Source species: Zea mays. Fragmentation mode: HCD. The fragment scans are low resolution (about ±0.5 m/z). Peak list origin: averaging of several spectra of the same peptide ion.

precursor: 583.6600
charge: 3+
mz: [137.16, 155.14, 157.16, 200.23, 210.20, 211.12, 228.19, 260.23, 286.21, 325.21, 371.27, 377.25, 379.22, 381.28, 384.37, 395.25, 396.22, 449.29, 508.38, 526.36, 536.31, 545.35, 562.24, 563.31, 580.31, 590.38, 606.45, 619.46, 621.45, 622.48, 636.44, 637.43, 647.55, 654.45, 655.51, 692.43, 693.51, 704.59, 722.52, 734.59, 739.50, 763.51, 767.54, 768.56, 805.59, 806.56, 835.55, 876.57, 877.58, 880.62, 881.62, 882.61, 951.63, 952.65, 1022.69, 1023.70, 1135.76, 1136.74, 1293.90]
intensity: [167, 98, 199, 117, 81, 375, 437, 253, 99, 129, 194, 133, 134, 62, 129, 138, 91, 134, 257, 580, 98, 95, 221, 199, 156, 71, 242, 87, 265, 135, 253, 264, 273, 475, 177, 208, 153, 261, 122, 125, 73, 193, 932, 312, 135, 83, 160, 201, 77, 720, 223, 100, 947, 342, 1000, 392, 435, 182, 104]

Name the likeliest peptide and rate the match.
LNNNGTLAALLQHELK
Estimated confidence: 99%

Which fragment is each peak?
* 260.23 = y2
* 526.36 = y4
* 654.45 = y5
* 767.54 = y6
* 384.37 = y6++
* 880.62 = y7
* 951.63 = y8
* 1022.69 = y9
* 1135.76 = y10
* 1293.90 = y12
* 647.55 = y12++
* 704.59 = y13++
* 228.19 = b2
* 371.27 = y3-H2O
* 636.44 = y5-H2O
* 637.43 = y5-NH3
* 210.20 = b2-H2O
* 325.21 = b3-NH3
* 200.23 = a2
* 508.38 = y4-H2O or y14+++
* 655.51 = y5 isotope
* 768.56 = y6 isotope
* 881.62 = y7 isotope
* 952.65 = y8 isotope
* 1023.70 = y9 isotope
* 1136.74 = y10 isotope

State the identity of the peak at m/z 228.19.
For m/z 228.19, the assignment is b2: the first 2 residues (LN), charge 1+.

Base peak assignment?
That's y9 at m/z 1022.69, in other words the last 9 residues (AALLQHELK), charge 1+.

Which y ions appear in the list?
y2, y4, y5, y6, y7, y8, y9, y10, y12 and y13.